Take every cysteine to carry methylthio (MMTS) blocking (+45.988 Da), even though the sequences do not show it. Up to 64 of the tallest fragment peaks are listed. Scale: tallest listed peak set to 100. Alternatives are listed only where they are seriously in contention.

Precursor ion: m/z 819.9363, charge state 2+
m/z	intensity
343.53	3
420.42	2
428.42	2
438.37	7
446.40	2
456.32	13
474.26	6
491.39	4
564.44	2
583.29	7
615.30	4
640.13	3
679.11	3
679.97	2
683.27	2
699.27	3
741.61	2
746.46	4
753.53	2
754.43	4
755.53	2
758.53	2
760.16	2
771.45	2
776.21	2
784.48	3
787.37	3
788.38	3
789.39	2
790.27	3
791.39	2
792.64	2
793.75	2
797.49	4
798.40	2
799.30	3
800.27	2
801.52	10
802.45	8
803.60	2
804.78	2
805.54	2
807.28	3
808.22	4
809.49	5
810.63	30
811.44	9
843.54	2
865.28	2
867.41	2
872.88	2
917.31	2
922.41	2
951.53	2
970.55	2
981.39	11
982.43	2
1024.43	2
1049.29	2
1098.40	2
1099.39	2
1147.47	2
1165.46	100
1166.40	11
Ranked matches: {"TSATIPSPPTAPLETR": 0.90}
Elemental formula: C71H119N19O25 | Error: -2.7 ppm | Matched intensity: 57% | Bonds covered: 4 of 15 | From protein: non-specific serine/threonine protein kinase (BEMITA_LOCUS3582, A0A9P0G4C6) | Protein's organism: Bemisia tabaci
Identified fragments: y11 at 1165.46 | precursor-H2O²⁺ at 810.63 | b5-H2O at 456.32 | y11 iso1 at 1166.40 | y9 at 981.39 | y11²⁺ at 583.29 | b5 at 474.26 | y5 at 615.30 | y9²⁺ at 491.39 | y7 at 787.37 | y11-H2O at 1147.47 | y9 iso1 at 982.43

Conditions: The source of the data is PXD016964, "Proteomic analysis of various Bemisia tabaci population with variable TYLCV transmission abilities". Sample source (organism): Bemisia tabaci. Sample conditions: material: whole adult insects; medium: cotton seedlings. The proteins underwent trypsin digestion. Tandem mass spectra were obtained on LTQ Orbitrap Velos. Expect fragment mass errors of up to 0.5 m/z.